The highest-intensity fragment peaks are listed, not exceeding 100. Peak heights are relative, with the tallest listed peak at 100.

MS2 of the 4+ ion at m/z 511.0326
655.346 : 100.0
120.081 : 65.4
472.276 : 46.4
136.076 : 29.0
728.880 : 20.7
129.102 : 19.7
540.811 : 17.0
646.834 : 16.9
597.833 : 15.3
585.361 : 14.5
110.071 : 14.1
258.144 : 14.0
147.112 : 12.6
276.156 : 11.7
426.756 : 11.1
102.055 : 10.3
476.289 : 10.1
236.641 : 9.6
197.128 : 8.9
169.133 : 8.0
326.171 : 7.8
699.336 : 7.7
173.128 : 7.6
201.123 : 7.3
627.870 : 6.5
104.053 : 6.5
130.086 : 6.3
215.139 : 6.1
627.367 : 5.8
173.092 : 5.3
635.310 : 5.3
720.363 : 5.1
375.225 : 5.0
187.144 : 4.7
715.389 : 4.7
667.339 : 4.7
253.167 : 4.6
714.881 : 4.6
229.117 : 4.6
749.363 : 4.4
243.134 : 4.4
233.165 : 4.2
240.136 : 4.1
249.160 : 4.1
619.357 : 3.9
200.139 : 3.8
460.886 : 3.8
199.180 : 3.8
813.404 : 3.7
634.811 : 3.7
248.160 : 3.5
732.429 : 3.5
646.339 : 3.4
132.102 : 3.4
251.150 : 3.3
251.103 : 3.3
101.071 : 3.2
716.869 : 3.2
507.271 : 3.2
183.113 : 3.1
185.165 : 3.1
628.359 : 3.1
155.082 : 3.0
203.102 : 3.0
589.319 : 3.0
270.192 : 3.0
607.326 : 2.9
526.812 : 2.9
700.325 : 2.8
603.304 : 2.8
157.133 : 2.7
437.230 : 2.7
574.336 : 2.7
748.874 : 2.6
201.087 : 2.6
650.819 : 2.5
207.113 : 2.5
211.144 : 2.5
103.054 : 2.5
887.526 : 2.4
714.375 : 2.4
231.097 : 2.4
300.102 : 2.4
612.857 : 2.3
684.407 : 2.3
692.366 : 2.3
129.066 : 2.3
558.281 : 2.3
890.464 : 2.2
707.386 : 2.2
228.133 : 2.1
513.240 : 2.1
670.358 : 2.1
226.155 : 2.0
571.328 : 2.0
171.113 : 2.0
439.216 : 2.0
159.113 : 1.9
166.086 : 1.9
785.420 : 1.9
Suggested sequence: LRPRSIEVENDFLPVEK, firm, 99%
Modifications: none | Calculated monoisotopic mass: 2040.1004 Da | Precursor error: +0.4 ppm | Matched intensity: 67% | Bonds covered: 11 of 16 | From protein: SH3 domain-containing kinase-binding protein 1 (SH3KBP1, Q96B97) | Location: 226-242
Assigned peaks:
m/z 655.346: b11++
m/z 120.081: imm F
m/z 472.276: y4+
m/z 728.880: b12++
m/z 129.102: y1-H2O+
m/z 540.811: b9++
m/z 646.834: b11-NH3++
m/z 597.833: b10++
m/z 585.361: y5+
m/z 258.144: y2-H2O+
m/z 147.112: y1+
m/z 276.156: y2+
m/z 426.756: b7++
m/z 102.055: imm E
m/z 476.289: b8++
m/z 236.641: y4++
m/z 197.128: internal PV
m/z 169.133: internal PV-CO
m/z 326.171: internal PVE
m/z 173.128: internal SI-CO
m/z 201.123: internal SI
m/z 130.086: y1-NH3+
m/z 215.139: internal IE-CO
m/z 720.363: b12-NH3++
m/z 375.225: y3+
m/z 253.167: b2-NH3+
m/z 229.117: internal EV
m/z 243.134: internal IE
m/z 732.429: y6+
m/z 646.339: b11-H2O++
m/z 183.113: internal SI-H2O
m/z 589.319: b15+++
m/z 270.192: b2+
m/z 437.230: b11+++
m/z 650.819: y11-H2O++
m/z 211.144: internal LP
m/z 785.420: b13++

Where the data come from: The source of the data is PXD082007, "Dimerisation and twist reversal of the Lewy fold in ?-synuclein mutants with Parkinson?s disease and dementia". The sample analysed here came from Homo sapiens. Experimental condition: material: brain; extract: sarkosyl-insoluble fraction; method: label-free LC-MS/MS, Q Exactive Plus. The digesting enzyme was trypsin. The data were collected using HCD fragmentation.